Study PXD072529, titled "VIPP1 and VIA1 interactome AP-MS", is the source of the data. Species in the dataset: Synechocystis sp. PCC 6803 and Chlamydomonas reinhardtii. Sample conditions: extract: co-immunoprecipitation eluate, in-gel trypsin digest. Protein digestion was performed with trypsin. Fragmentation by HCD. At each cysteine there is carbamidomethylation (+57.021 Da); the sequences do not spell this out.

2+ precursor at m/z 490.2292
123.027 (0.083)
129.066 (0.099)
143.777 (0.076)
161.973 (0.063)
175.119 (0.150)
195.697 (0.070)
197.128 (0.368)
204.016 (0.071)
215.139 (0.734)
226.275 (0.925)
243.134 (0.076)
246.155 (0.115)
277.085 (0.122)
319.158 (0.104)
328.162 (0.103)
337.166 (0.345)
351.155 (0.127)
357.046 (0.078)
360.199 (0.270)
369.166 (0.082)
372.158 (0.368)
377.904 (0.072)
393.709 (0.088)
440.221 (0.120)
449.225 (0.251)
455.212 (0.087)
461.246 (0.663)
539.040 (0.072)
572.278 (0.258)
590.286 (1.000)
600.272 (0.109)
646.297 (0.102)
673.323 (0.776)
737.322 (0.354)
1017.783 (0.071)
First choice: EIM(+15.99)ETNAR - 99%
Molecular formula: C38H66N12O16S
Calculated monoisotopic mass: 978.4440 Da
Precursor mass error: -0.2 ppm
Matched intensity: 64%
Bond coverage: 6 of 7
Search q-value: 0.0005
Residues the ladder does not order: E1-I2
Matched peaks: 175.119 = y1; 246.155 = y2; 360.199 = y3; 461.246 = y4; 590.286 = y5; 737.322 = y6; 369.166 = y6++; 243.134 = b2; 572.278 = y5-H2O; 673.323 = y6-CH4SO; 337.166 = y6-CH4SO++; 372.158 = b3-H2O; 455.212 = b4-CH4SO; 215.139 = a2; 277.085 = int(M(+15.99)E)